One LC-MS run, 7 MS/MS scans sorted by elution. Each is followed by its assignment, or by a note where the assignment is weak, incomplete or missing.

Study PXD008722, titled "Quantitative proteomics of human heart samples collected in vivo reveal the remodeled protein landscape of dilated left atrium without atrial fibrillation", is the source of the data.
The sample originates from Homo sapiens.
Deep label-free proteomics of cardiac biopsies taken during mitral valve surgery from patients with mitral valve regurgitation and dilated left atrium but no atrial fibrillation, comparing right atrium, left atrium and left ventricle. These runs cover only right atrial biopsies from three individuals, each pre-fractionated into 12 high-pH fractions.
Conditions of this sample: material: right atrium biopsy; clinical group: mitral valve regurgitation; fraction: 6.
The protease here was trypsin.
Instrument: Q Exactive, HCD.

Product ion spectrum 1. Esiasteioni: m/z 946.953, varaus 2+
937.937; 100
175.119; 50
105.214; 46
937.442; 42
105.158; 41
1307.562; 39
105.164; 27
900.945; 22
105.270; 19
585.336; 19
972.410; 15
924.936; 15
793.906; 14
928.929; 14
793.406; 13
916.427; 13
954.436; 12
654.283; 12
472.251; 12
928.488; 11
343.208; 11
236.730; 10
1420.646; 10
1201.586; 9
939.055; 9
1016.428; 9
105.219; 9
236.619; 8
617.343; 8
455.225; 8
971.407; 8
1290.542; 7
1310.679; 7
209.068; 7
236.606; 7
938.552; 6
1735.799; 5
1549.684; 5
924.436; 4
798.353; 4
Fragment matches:
175.119,y1 +R
1016.428,y8
1307.562,y11 +PGH
654.283,y11^2
1420.646,y12 +L
1549.684,y13 +E
343.208,b3 +VSR
472.251,b4 +E
585.336,b5 +L
1310.679,b12
1290.542,y11-NH3
455.225,b4-NH3
937.442,parent-H2O^2
937.937,parent-NH3^2
Possible identities:
1. VSRELPGHTGYLSC[Carbamidomethyl]C[Carbamidomethyl]R via the M+1 peak, probability 0.90
Chemical formula: C78H126N26O25S2
Matched intensity: 48%
Cleavages seen: 6 of 15
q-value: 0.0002
Residues whose order the peaks leave open: V1-R3, P6-H8, T9-L12, S13-C15

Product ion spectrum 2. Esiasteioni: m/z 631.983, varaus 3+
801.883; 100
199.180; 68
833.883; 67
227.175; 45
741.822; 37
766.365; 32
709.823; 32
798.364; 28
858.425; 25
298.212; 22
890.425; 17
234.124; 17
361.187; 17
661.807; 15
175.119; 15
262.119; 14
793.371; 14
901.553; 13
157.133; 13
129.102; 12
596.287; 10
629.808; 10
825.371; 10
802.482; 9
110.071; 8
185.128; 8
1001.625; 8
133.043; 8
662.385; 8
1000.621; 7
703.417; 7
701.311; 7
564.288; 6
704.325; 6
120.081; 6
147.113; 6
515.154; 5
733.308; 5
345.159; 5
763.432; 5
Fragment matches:
175.119,y1 +R
596.287,y9^2
661.807,y10^2 +M
741.822,y11^2 +C[Carbamidomethyl]
798.364,y12^2 +L
833.883,y13^2 +A
890.425,y14^2 +L
227.175,b2 +IL
298.212,b3 +A
564.288,y9-CH4SO^2
629.808,y10-CH4SO^2
709.823,y11-CH4SO^2
733.308,y11-NH3^2
766.365,y12-CH4SO^2
801.883,y13-CH4SO^2
825.371,y13-NH3^2
858.425,y14-CH4SO^2
199.180,a2
157.133,internal LA-CO
185.128,internal LA
345.159,internal ALC[Carbamidomethyl]
110.071,H immonium
133.043,C(cam) immonium
Possible identities:
1. ILALC[Carbamidomethyl]MGNHELYM[Oxidation]RR via the M+1 peak, probability 0.90
2. ILALC[Carbamidomethyl]M[Oxidation]GNHELYMRR via the M+1 peak, probability 0.05
Chemical formula: C80H133N25O22S3
Matched intensity: 79%
Cleavages seen: 7 of 14
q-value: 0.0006
Residues whose order the peaks leave open: G7-R14

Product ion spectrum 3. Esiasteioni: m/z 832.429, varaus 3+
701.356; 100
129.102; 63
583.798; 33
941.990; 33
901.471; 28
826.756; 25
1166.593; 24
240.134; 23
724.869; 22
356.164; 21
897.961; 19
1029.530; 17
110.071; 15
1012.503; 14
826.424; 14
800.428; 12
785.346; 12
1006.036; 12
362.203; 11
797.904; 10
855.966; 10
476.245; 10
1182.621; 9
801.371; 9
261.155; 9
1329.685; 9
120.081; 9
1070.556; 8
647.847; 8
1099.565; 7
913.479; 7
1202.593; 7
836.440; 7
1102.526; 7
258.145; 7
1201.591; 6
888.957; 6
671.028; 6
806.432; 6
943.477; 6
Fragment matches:
261.155,y3 +GGK
362.203,y4 +T
476.245,y5 +N
701.356,y7 +PQ
800.428,y8 +V
901.471,y9 +T
1029.530,y10 +Q
1166.593,y11 +H
583.798,y11^2
647.847,y12^2 +K
806.432,y15^2 +AFV
855.966,y16^2 +V
913.479,y17^2 +D
941.990,y18^2 +G
1006.036,y19^2 +K
1070.556,y20^2 +E
356.164,b3 +C[Pyro-carbamidomethyl]LV
785.346,b7
1102.526,b10 +VAF
1201.591,b11 +V
1329.685,b12 +K
797.904,b14^2 +HQ
897.961,b16^2 +TV
129.102,y1-H2O
1012.503,y10-NH3
724.869,b13-H2O^2
888.957,b16-H2O^2
826.424,parent-H2O^3
826.756,parent-NH3^3
240.134,internal EK-H2O
258.145,internal EK
110.071,H immonium
120.081,F immonium
1202.593,b11 13C
Possible identities:
1. C[Pyro-carbamidomethyl]LVEKGDVAFVKHQTVPQNTGGK, probability 0.70

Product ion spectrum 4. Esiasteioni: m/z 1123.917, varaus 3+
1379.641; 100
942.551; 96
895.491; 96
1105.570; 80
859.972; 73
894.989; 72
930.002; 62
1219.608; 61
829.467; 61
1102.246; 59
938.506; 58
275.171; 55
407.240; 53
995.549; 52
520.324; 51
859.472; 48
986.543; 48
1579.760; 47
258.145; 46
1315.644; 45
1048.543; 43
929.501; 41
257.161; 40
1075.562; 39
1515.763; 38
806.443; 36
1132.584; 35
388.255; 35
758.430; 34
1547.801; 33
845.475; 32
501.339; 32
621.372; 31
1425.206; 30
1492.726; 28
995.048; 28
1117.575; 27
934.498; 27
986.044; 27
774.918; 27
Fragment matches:
275.171,y2 +QK
388.255,y3 +I
501.339,y4 +L
806.443,y7 +SAM[Oxidation]
934.498,y9 +GA
1048.543,y11 +GG
1105.570,y12 +G
1219.608,y13 +N
1379.641,y14 +C[Carbamidomethyl]
1492.726,y15 +I
1579.760,y16 +S
407.240,b4
520.324,b5 +L
621.372,b6 +T
758.430,b7 +H
829.467,b8 +A
942.551,b9 +L
859.472,b16^2
894.989,b17^2 +A
938.506,b18^2 +S
995.048,b19^2 +I
257.161,y2-H2O
258.145,y2-NH3
1315.644,y14-CH4SO
1515.763,y16-CH4SO
929.501,b18-H2O^2
986.044,b19-H2O^2
986.543,b19-NH3^2
1117.575,parent-NH3^3
859.972,b16^2 13C
895.491,b17^2 13C
930.002,b18-H2O^2 13C
995.549,b19^2 13C
Possible identities:
1. IVGHLTHALKQGEYGLASIC[Carbamidomethyl]NGGGGASAM[Oxidation]LIQK via the M+2 peak, probability 0.99
Chemical formula: C145H239N43O45S2
Matched intensity: 87%
Cleavages seen: 18 of 32
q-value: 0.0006
Source protein: Acetyl-CoA acetyltransferase, mitochondrial (ACAT1, P24752)
Location: 394-426
Residues whose order the peaks leave open: I1-H4, K10-L16, G25-A26, S27-M29, Q32-K33

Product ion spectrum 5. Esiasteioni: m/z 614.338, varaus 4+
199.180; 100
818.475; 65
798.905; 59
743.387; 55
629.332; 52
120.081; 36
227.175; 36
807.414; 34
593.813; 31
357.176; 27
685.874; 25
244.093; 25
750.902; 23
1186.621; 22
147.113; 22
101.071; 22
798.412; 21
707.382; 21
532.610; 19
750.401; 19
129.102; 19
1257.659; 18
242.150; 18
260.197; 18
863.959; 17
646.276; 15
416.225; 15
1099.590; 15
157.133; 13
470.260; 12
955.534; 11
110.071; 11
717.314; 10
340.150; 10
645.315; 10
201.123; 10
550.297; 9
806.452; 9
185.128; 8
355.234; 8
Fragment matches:
750.401,y14^2
707.382,b8
806.452,b9 +V
863.959,b18-H2O^2
110.071,H immonium
120.081,F immonium
750.902,y14^2 13C
Possible identities:
1. GHIAVSAAVFPTGTKGHLLDSFAR via the M+2 peak, probability 0.40
2. INELKSVQNDSQAIAEVLNQLK, probability 0.20

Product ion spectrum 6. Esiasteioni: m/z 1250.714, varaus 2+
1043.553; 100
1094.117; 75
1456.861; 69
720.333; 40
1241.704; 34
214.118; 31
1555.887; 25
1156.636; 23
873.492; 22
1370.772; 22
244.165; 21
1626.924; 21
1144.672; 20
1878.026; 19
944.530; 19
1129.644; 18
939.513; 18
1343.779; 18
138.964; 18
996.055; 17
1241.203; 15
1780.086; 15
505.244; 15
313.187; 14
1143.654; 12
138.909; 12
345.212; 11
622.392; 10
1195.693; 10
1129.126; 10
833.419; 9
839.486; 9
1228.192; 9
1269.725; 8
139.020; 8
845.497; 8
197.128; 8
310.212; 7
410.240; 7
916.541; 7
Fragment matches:
244.165,y2 +PK
345.212,y3 +T
505.244,y4 +C[Carbamidomethyl]
720.333,y6 +SQ
833.419,y7 +I
1043.553,y9 +PL
1156.636,y10 +I
1269.725,y11 +I
1370.772,y12 +T
1555.887,y14 +GK
1626.924,y15 +A
1878.026,y18 +GGH
939.513,y18^2
996.055,y19^2 +I
1094.117,y21^2 +PV
1143.654,y22^2 +V
214.118,b2 +VN
313.187,b3 +V
410.240,b4 +P
622.392,b6 +VI
873.492,b9 +GGH
944.530,b10 +A
1129.644,b12 +GK
1343.779,b14 +TI
1456.861,b15 +I
1780.086,b18 +PLI
845.497,a9
916.541,a10
1241.203,parent-H2O^2
1241.704,parent-NH3^2
197.128,internal VP
310.212,internal PVI
Possible identities:
1. VNVPVIGGHAGKTIIPLISQC[Carbamidomethyl]TPK via the M+1 peak, probability 0.99
Chemical formula: C112H191N31O31S
Matched intensity: 89%
Cleavages seen: 16 of 23
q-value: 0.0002
Source protein: Malate dehydrogenase, mitochondrial (MDH2, P40926)
Location: 192-215
Residues whose order the peaks leave open: V1-N2, G7-H9, G11-K12, P16-L17, S19-Q20, P23-K24

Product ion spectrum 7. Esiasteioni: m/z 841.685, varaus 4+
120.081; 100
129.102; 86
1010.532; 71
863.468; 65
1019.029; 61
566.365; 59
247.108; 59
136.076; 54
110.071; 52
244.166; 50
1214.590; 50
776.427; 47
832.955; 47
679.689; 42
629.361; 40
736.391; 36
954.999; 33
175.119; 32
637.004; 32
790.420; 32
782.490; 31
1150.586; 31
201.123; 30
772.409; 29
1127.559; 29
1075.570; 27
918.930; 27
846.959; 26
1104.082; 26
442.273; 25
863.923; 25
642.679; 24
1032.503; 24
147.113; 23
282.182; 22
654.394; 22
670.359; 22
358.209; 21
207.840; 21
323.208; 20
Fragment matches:
147.113,y1 +K
244.166,y2 +P
358.209,y3 +N
629.361,y6 +TGL
776.427,y7 +F
863.468,y8 +S
1010.532,y9 +F
1214.590,y11 +GM[Oxidation]
654.394,b6
782.490,b7 +K
442.273,b8^2 +T
790.420,b14^2
846.959,b15^2 +I
954.999,b17^2 +TD
637.004,b17^3
1019.029,b18^2 +Q
679.689,b18^3
1075.570,b19^2 +I
1104.082,b20^2 +G
736.391,b20^3
129.102,y1-H2O
1150.586,y11-CH4SO
110.071,H immonium
120.081,F immonium
Possible identities:
1. ARLEALKTPGTW[Trp->Kynurenin]NHITDQIGM[Oxidation]FSFTGLNPK, probability 0.80